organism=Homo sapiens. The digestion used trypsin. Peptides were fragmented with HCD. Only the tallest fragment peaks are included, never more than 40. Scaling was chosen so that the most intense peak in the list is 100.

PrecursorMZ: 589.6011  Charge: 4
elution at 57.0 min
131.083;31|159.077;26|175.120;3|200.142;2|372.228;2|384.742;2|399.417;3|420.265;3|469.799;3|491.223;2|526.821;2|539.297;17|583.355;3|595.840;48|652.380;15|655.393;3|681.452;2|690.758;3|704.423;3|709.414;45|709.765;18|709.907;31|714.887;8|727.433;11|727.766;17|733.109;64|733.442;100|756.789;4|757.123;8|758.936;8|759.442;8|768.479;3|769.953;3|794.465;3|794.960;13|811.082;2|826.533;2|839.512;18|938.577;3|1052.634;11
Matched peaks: y1 (175.120); y4 (491.223); y9 2+ (539.297); y10 2+ (595.840); y11 2+ (652.380); y13 2+ (758.936); y14 2+ (794.465); y19 3+ (709.414); y20 3+ (733.109); y21 3+ (756.789); b2 (159.077); b7 (655.393); b8 (768.479); b8 2+ (384.742); b9 (839.512); b9 2+ (420.265); b10 (938.577); b10 2+ (469.799); b11 (1052.634); b11 2+ (526.821); b12 2+ (583.355); b21 3+ (727.766); a2 (131.083); y20 3+ M+1 (733.442); y21 3+ M+1 (757.123); y13 2+ M+1 (759.442)
Top candidate: SAAGLRVLAVNILGRFLLNSDR - 0.99
Formula: C104H179N33O29 | Intensity explained: 82% | Backbone bonds with an ion: 12 of 21 | From protein: AP-1 complex subunit gamma-like 2 (AP1G2, O75843) | Protein positions: 302-323 | Protein's organism: Homo sapiens | Measured neutral mass: 2354.375 Da